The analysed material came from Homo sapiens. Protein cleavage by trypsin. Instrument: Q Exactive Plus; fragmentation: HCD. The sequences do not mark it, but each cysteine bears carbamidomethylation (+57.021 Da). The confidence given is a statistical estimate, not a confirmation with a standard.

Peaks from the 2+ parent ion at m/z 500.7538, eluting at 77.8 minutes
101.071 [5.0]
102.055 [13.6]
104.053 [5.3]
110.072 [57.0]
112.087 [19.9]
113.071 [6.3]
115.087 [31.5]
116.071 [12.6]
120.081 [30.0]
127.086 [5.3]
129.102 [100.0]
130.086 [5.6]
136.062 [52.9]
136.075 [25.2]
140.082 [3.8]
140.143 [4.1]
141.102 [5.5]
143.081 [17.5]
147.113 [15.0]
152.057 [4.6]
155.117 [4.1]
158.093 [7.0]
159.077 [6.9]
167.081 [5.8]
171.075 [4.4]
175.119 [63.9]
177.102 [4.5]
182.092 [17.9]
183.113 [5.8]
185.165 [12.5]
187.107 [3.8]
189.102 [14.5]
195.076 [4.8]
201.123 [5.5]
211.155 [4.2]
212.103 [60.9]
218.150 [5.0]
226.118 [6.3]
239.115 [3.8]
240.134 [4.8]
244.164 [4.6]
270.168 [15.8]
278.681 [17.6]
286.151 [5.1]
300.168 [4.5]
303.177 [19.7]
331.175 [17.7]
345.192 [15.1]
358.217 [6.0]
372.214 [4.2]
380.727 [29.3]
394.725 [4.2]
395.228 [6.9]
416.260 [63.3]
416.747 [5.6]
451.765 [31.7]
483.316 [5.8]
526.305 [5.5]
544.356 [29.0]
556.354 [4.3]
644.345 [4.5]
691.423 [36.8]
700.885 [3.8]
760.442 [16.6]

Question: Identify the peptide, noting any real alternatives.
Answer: AAS[+79.9663]FKLQR
Chance of being right: 99%
Not ruled out: -

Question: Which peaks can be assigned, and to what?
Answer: 175.119 is y1, 303.177 is y2, 416.260 is y3, 544.356 is y4, 691.423 is y5, 143.081 is b2, 158.093 is y1-NH3, 286.151 is y2-NH3, 760.442 is y6-H3PO4, 380.727 is y6-H3PO4²⁺, 212.103 is b3-H3PO4, 115.087 is a2, 451.765 is prec-H3PO4²⁺, 101.071 is imm. Q, 112.087 is imm. R-NH3, 120.081 is imm. F